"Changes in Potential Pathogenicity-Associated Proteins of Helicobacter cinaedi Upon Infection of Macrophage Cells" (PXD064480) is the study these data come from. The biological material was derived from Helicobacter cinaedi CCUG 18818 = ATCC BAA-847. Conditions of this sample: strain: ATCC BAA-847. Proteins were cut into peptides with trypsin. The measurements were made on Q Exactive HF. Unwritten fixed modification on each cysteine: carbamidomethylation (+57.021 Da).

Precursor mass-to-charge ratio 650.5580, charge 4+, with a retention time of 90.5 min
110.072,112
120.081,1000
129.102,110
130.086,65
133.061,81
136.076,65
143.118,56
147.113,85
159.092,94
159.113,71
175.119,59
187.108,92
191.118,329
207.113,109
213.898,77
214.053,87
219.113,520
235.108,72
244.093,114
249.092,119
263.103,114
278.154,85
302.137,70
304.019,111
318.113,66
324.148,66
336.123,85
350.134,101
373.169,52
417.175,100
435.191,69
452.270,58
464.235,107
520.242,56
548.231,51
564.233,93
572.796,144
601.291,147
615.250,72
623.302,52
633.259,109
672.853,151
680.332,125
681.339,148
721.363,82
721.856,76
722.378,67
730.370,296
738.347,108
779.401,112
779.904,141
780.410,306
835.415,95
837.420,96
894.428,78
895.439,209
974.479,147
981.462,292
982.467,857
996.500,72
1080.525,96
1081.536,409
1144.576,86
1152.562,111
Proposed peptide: TM(ox)SVESFDQVDSIGLHVHHWMK
Reliability: 0.99
Modified residues: oxidation on M2 | Elemental formula: C114H171N31O35S2 | Calculated monoisotopic mass: 2598.1995 Da | Precursor mass error: +1.3 ppm | Share of listed intensity explained: 51% | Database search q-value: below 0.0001 | Measured neutral mass: 2598.203 Da
Peak labels: y1 (147.11), y2 (278.15), y3 (464.24), y4 (601.29), y5 (738.35), y6 (837.42), y7 (974.48), y9 (1144.58), y9++ (572.80), y11++ (672.85), y12++ (730.37), y13++ (779.90), b2 (249.09), b3 (336.12), b4 (435.19), b5 (564.23), y1-H2O (129.10), y1-NH3 (130.09), y12-H2O++ (721.36), y12-NH3++ (721.86), y14-NH3++ (835.42), b3-H2O (318.11), b4-H2O (417.18), b6-H2O (633.26), internal SV-CO (159.11), internal SV (187.11), internal SF-CO (207.11), internal SF (235.11), internal DQ (244.09), internal FD (263.10), internal VDS (302.14), internal HW (324.15), internal SFD (350.13), internal DSIG (373.17), immonium H (110.07), immonium F (120.08), immonium W (159.09)
Probably co-isolated: FAVSDVNDLYR, 2+, precursor 649.82. Ions: y1 (175.12), b2 (219.11), b5 (520.24), y5 (680.33), y6 (779.40), y7 (894.43), y8 (981.46)